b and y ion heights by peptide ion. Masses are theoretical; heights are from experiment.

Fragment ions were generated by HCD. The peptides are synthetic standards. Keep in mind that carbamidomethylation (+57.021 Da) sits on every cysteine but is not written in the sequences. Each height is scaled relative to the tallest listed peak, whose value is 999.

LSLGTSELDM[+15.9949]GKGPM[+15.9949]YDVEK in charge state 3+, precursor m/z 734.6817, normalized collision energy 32
ion at 147.113, 330 (y1)
ion at 201.123, 999 (b2)
ion at 276.155, 320 (y2)
ion at 371.229, 70 (b4)
ion at 375.224, 380 (y3)
ion at 449.205, 30 (y7++)
ion at 477.715, 40 (y8++)
ion at 490.251, 190 (y4)
ion at 570.274, 90 (y10++)
ion at 643.791, 190 (y11++)
ion at 653.314, 150 (y5)
ion at 688.351, 30 (b7)
ion at 701.305, 260 (y12++)
ion at 757.847, 310 (y13++)
ion at 822.368, 190 (y14++)
ion at 856.897, 50 (b16++)
ion at 865.884, 420 (y15++)
ion at 897.402, 140 (y7)
ion at 914.411, 200 (b17++)
ion at 916.408, 310 (y16++)
ion at 944.919, 989 (y17++)
ion at 954.424, 569 (y8)
ion at 1001.461, 380 (y18++)
ion at 1044.977, 360 (y19++)
ion at 1082.519, 50 (y9)
ion at 1139.540, 190 (y10)
ion at 1286.576, 90 (y11)
ion at 1401.603, 100 (y12)
ion at 1643.729, 30 (y14)

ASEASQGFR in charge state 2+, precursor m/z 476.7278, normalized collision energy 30
ion at 159.076, 270 (b2)
ion at 175.119, 140 (y1)
ion at 254.137, 10 (y4++)
ion at 288.119, 200 (b3)
ion at 297.653, 60 (y5++)
ion at 322.187, 50 (y2)
ion at 333.172, 10 (y6++)
ion at 359.156, 50 (b4)
ion at 379.209, 410 (y3)
ion at 441.209, 40 (y8++)
ion at 446.188, 20 (b5)
ion at 507.267, 260 (y4)
ion at 594.299, 919 (y5)
ion at 665.337, 999 (y6)
ion at 794.379, 460 (y7)
ion at 881.411, 100 (y8)

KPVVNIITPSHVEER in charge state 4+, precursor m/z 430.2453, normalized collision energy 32
ion at 175.119, 210 (y1)
ion at 226.155, 90 (b2)
ion at 269.671, 20 (b5++)
ion at 285.144, 30 (y7+++)
ion at 304.162, 280 (y2)
ion at 325.223, 240 (b3)
ion at 335.169, 569 (y5++)
ion at 378.685, 380 (y6++)
ion at 424.292, 240 (b4)
ion at 427.212, 999 (y7++)
ion at 433.204, 230 (y3)
ion at 477.736, 699 (y8++)
ion at 532.273, 490 (y4)
ion at 534.278, 40 (y9++)
ion at 538.335, 709 (b5)
ion at 651.419, 759 (b6)
ion at 669.331, 330 (y5)
ion at 756.363, 480 (y6)
ion at 764.503, 20 (b7)
ion at 853.416, 320 (y7)
ion at 954.464, 40 (y8)

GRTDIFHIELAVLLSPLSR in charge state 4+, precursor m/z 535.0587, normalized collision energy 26
ion at 236.648, 240 (y4++)
ion at 262.151, 20 (y2)
ion at 280.164, 130 (y5++)
ion at 336.706, 10 (y6++)
ion at 375.235, 60 (y3)
ion at 414.212, 150 (b7++)
ion at 470.754, 130 (b8++)
ion at 472.288, 589 (y4)
ion at 535.275, 639 (b9++)
ion at 555.982, 50 (b15+++)
ion at 559.320, 539 (y5)
ion at 591.817, 210 (b10++)
ion at 627.336, 949 (b11++)
ion at 672.404, 250 (y6)
ion at 676.870, 999 (b12++)
ion at 690.357, 40 (b6)
ion at 733.412, 460 (b13++)
ion at 785.488, 30 (y7)
ion at 789.954, 60 (b14++)
ion at 827.416, 30 (b7)
ion at 833.470, 30 (b15++)
ion at 940.500, 10 (b8)

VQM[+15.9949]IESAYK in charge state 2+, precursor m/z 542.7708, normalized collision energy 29
ion at 147.113, 180 (y1)
ion at 228.134, 619 (b2)
ion at 310.176, 160 (y2)
ion at 375.170, 130 (b3)
ion at 381.213, 80 (y3)
ion at 429.207, 30 (y7++)
ion at 468.245, 290 (y4)
ion at 488.254, 20 (b4)
ion at 493.237, 340 (y8++)
ion at 597.288, 340 (y5)
ion at 710.372, 470 (y6)
ion at 775.365, 20 (b7)
ion at 857.407, 999 (y7)
ion at 985.466, 70 (y8)

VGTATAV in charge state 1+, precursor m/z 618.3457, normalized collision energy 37
ion at 118.086, 91 (y1)
ion at 157.097, 164 (b2)
ion at 189.123, 490 (y2)
ion at 258.145, 999 (b3)
ion at 290.171, 545 (y3)
ion at 329.182, 690 (b4)
ion at 361.208, 145 (y4)
ion at 430.230, 436 (b5)
ion at 462.256, 36 (y5)
ion at 501.267, 763 (b6)
ion at 519.277, 127 (y6)

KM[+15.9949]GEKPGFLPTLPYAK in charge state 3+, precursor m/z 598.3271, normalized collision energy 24
ion at 395.229, 500 (y7++)
ion at 478.266, 166 (y4)
ion at 502.765, 999 (b9++)
ion at 658.358, 166 (b12++)
ion at 789.451, 999 (y7)
ion at 832.939, 333 (y15++)

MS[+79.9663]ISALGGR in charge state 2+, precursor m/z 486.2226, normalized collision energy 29
ion at 175.119, 30 (y1)
ion at 232.140, 20 (y2)
ion at 280.661, 20 (y6++)
ion at 289.162, 230 (y3)
ion at 299.046, 80 (b2)
ion at 402.246, 250 (y4)
ion at 473.283, 290 (y5)
ion at 560.315, 999 (y6)
ion at 673.399, 180 (y7)
ion at 840.398, 80 (y8)

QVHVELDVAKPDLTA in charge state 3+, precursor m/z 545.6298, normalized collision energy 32
ion at 191.103, 999 (y2)
ion at 297.156, 50 (b5++)
ion at 365.193, 539 (b3)
ion at 411.211, 230 (b7++)
ion at 464.262, 330 (b4)
ion at 516.266, 330 (y5)
ion at 593.304, 440 (b5)
ion at 644.361, 200 (y6)
ion at 666.351, 370 (b12++)
ion at 706.388, 260 (b6)
ion at 715.398, 470 (y7)
ion at 722.893, 220 (b13++)
ion at 814.467, 110 (y8)
ion at 821.415, 949 (b7)
ion at 920.484, 400 (b8)
ion at 929.494, 50 (y9)
ion at 991.521, 669 (b9)

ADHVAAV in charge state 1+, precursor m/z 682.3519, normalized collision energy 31
ion at 189.123, 10 (y2)
ion at 324.130, 999 (b3)
ion at 423.199, 430 (b4)
ion at 494.236, 340 (b5)
ion at 496.288, 50 (y5)
ion at 565.273, 180 (b6)

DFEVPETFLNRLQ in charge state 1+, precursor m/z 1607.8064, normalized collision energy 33
ion at 263.103, 140 (b2)
ion at 392.145, 260 (b3)
ion at 416.262, 110 (y3)
ion at 491.214, 100 (b4)
ion at 530.305, 110 (y4)
ion at 643.389, 140 (y5)
ion at 790.457, 140 (y6)
ion at 818.357, 100 (b7)
ion at 891.505, 949 (y7)
ion at 965.425, 110 (b8)
ion at 1117.600, 340 (y9)
ion at 1216.668, 799 (y10)
ion at 1348.653, 340 (b11)
ion at 1461.737, 160 (b12)
ion at 1492.779, 999 (y12)

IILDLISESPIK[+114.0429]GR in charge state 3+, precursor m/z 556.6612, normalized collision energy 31
ion at 175.119, 50 (y1)
ion at 227.175, 519 (b2)
ion at 232.140, 170 (y2)
ion at 340.259, 40 (b3)
ion at 342.711, 390 (y5++)
ion at 386.227, 140 (y6++)
ion at 455.286, 300 (b4)
ion at 474.278, 190 (y3)
ion at 494.265, 70 (y8++)
ion at 550.807, 70 (y9++)
ion at 568.370, 170 (b5)
ion at 587.362, 100 (y4)
ion at 607.349, 80 (y10++)
ion at 664.862, 60 (y11++)
ion at 681.455, 50 (b6)
ion at 684.415, 769 (y5)
ion at 721.404, 170 (y12++)
ion at 771.447, 500 (y6)
ion at 777.946, 50 (y13++)
ion at 900.490, 280 (y7)
ion at 987.522, 999 (y8)
ion at 1100.606, 160 (y9)

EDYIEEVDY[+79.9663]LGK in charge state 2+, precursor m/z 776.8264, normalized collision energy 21
ion at 147.113, 60 (y1)
ion at 204.134, 170 (y2)
ion at 245.077, 140 (b2)
ion at 317.218, 150 (y3)
ion at 408.140, 519 (b3)
ion at 521.224, 270 (b4)
ion at 560.248, 110 (y4)
ion at 573.260, 130 (y9++)
ion at 650.267, 160 (b5)
ion at 654.792, 320 (y10++)
ion at 675.275, 460 (y5)
ion at 774.343, 410 (y6)
ion at 779.309, 120 (b6)
ion at 878.378, 90 (b7)
ion at 903.386, 519 (y7)
ion at 993.405, 30 (b8)
ion at 1032.429, 999 (y8)
ion at 1145.513, 330 (y9)
ion at 1236.434, 50 (b9)
ion at 1308.576, 90 (y10)
ion at 1349.518, 60 (b10)